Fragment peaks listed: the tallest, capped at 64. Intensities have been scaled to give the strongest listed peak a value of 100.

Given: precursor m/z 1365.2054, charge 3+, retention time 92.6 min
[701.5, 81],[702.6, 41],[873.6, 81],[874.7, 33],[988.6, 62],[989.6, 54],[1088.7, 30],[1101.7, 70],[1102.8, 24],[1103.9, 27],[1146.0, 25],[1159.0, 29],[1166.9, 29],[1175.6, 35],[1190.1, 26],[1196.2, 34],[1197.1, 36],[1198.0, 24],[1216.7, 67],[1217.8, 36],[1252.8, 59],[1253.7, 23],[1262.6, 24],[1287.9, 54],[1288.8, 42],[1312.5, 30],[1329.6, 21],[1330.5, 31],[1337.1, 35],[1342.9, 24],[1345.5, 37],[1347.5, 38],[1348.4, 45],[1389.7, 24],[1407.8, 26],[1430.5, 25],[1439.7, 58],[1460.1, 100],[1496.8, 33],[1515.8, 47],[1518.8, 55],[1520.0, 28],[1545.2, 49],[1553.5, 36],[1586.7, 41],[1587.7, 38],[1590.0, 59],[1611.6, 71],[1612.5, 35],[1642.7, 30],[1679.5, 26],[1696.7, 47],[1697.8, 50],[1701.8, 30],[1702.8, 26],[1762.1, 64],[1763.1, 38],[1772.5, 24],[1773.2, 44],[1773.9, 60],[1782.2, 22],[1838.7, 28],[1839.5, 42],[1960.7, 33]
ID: C(cam)DNC(cam)PYNHNPDQADTDNN(deam)GEGDAC(cam)AADIDGDGILNER
How sure: 55%
Alternative assignments: C(cam)DNC(cam)PYNHNPDQ(deam)ADTDNNGEGDAC(cam)AADIDGDGILNER, probability 10%; C(cam)DNC(cam)PYNHNPDQADTDN(deam)NGEGDAC(cam)AADIDGDGILNER, probability 10%; C(cam)DNC(cam)PYN(deam)HNPDQADTDNNGEGDAC(cam)AADIDGDGILNER, probability 5%
The fragments leave the site open.
From protein: Thrombospondin-1 (THBS1, P07996)
Peak annotations (top candidate): 701.5 [y6], 873.6 [y8 +GD], 988.6 [y9 +D], 1101.7 [y10 +I], 1216.7 [y11 +D], 1287.9 [y12 +A], 1518.8 [y14 +C(cam)A], 1590.0 [y15 +A], 1762.1 [y17 +GD], 1197.1 [y23++], 1460.1 [y28++], 1642.7 [y31++ +NHN], 1773.2 [y33++ +PY], 1175.6 [b9], 1515.8 [b12 +PDQ], 1586.7 [b13 +A], 1701.8 [b14 +D], 1166.9 [b20++], 1439.7 [b26++], 1782.2 [b33++], 1838.7 [b34++ +L], 1960.7 [b36++ +NE], 702.6 [y6 iso1], 874.7 [y8 iso1], 1217.8 [y11 iso1], 1587.7 [b13 iso1], 1702.8 [b14 iso1], 1763.1 [y17 iso1]

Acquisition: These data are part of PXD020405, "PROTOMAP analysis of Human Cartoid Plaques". The sample under study is from Homo sapiens. Proteolysis: trypsin. Fragmentation method: CID. Expect fragment mass errors of up to 0.5 m/z.